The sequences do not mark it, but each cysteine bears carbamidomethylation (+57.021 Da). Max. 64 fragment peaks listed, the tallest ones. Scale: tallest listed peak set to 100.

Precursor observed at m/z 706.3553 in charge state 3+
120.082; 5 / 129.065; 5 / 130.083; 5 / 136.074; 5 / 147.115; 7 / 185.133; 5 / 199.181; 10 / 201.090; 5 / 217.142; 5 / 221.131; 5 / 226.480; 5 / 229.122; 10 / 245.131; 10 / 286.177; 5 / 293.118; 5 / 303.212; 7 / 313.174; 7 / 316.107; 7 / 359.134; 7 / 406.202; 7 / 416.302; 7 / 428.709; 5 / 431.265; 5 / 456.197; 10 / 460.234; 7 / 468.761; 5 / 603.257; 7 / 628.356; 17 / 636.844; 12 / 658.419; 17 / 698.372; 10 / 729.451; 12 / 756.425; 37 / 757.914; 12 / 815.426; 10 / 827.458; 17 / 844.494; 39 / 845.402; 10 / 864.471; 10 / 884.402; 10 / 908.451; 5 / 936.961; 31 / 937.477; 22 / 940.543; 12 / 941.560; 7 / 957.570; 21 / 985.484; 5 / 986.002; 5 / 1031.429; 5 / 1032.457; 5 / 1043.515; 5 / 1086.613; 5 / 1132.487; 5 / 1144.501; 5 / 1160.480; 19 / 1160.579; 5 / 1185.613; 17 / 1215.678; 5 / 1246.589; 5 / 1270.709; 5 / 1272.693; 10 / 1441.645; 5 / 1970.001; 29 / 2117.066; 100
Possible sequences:
1) FPGWDIEGEELDAELLRK - 99%
Chemical formula: C96H145N23O31; Intensity explained: 60%; Bond coverage: 15 of 17; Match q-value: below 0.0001; Neutral mass: 2116.044 Da; Residues the ladder does not order: I6-E7, E14-L15
Assignments: {"y1": 147.115, "y2": 303.212, "y3": 416.302, "y5": 658.419, "y6": 729.451, "y7": 844.494, "y8": 957.570, "y9": 1086.613, "y10": 1215.678, "y11": 1272.693, "y11²⁺": 636.844, "y13²⁺": 757.914, "y14²⁺": 815.426, "y15²⁺": 908.451, "y16²⁺": 936.961, "y17": 1970.001, "y17²⁺": 985.484, "b2": 245.131, "b5": 603.257, "b9": 1031.429, "b10": 1160.480, "y7-NH3": 827.458, "y8-NH3": 940.543, "b8-H2O": 884.402, "b13-H2O": 1441.645, "precursor": 2117.066, "GWD internal": 359.134, "Imm-F": 120.082}

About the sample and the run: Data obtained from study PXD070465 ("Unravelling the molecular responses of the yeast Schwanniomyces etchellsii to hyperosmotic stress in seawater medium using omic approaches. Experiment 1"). The digest was prepared with trypsin. MS used: TripleTOF 6600+.